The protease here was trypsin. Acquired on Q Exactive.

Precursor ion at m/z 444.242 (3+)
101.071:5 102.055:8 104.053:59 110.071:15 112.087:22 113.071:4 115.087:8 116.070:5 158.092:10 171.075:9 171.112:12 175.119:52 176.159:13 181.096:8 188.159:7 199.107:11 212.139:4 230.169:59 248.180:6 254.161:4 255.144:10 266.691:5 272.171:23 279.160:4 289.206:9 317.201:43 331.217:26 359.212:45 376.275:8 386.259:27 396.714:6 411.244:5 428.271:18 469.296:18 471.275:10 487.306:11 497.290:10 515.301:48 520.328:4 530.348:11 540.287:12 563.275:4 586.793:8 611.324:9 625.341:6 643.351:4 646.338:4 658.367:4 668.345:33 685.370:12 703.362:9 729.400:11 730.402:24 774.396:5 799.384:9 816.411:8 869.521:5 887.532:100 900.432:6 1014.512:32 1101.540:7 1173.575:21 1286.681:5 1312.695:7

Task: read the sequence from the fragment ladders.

From precursor m/z 444.242 and charge 3+, the neutral mass comes to 1329.704 Da.

The y-ion series, read from the C-terminus, with a start of 19.018 (water plus a proton):
y1 175.119: +156.101 = R
y2 272.171: +97.052 = P
y3 428.271: +156.100 = R
y ion 685.370: +257.099 = a gap that may be A + W, or C(+57.02) + P, or E + Q (this step gives no order)
y ion 816.411: +131.041 = M
y ion 1014.512: +198.101 = a gap that may be P + T (this step gives no order)
The gap from the last y ion to the whole peptide (MH+) is 316.20, which corresponds to S with the terminal +229.16

b-ion ladder, read starting at the N-terminus, from a single proton (1.007):
b1 317.201: +316.194 = S with the terminal +229.16
b3 515.301: +198.100 = a gap that may be P + T (this step gives no order)
b4 646.338: +131.037 = M
b5 703.362: +57.024 = G
b6 774.396: +71.034 = A

Between the cleavages of b 774.396 and y 428.271, by the precursor mass: 129.05 = E

What the steps support is [TMT6plex]-S[198.100]MGAERPR; they leave the rest open.

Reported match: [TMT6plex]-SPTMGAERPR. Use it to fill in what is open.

198.100: PT, 198.100 by calculation
Total: 1329.703 Da calculated, 1329.704 Da from the precursor.

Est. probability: 99%
Peak annotations: imm(M) at 104.053 | intact tag at 230.169 | y1 at 175.119 | b3 at 515.301 | b1 at 317.201 | y6-NH3 at 668.345 | y9 at 1014.512 | a2 at 386.259 | y2 at 272.171 | imm(R-NH3) at 112.087 | y3 at 428.271 | y6 at 685.370 | PT-CO internal at 171.112 | y4-NH3 at 540.287 | PT internal at 199.107 | a3 at 487.306 | b3-H2O at 497.290 | y1-NH3 at 158.092 | y2-NH3 at 255.144 | y7-NH3 at 799.384 | y5-NH3 at 611.324 | a1 at 289.206 | b5 at 703.362 | PT-H2O internal at 181.096 | y7 at 816.411 | imm(E) at 102.055 | y8-NH3 at 900.432 | y3-NH3 at 411.244 | b6 at 774.396 | y2-H2O at 254.161 | y4++ at 279.160 | b4 at 646.338